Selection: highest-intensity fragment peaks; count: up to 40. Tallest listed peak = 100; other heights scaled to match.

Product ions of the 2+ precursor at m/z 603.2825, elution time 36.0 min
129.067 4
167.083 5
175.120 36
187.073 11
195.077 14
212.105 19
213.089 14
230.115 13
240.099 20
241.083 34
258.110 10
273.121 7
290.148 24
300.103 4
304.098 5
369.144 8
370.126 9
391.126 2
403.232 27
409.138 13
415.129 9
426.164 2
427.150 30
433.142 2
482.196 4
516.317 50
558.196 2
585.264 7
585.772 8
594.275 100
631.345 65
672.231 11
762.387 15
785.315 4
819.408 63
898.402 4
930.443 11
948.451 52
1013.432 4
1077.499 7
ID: QEEGMDLIN[+0.9840]R - 0.99
Formula: C48H80N14O20S; Calculated mass: 1204.5394 Da; Source protein: PPP2R1A-PPP2R2A-interacting phosphatase regulator 1 (PABIR1, Q96E09); Location: 90-99; Observed mass: 1204.550 Da; Stretches of unproven order: none
Fragment annotation: 175.120 y1; 290.148 y2; 403.232 y3; 516.317 y4; 631.345 y5; 762.387 y6; 819.408 y7; 948.451 y8; 1077.499 y9; 258.110 b2; 273.121 y2-NH3; 930.443 y8-H2O; 240.099 b2-H2O; 241.083 b2-NH3; 369.144 b3-H2O; 370.126 b3-NH3; 426.164 b4-H2O; 427.150 b4-NH3; 558.196 b5-NH3; 672.231 b6-H2O; 785.315 b7-H2O; 898.402 b8-H2O; 1013.432 b9-H2O; 230.115 a2; 594.275 p-H2O 2+; 187.073 EG internal; 304.098 GMD internal; 433.142 EGMD internal

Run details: Taxon: Homo sapiens. Digestion: trypsin. Method used for fragmentation: HCD.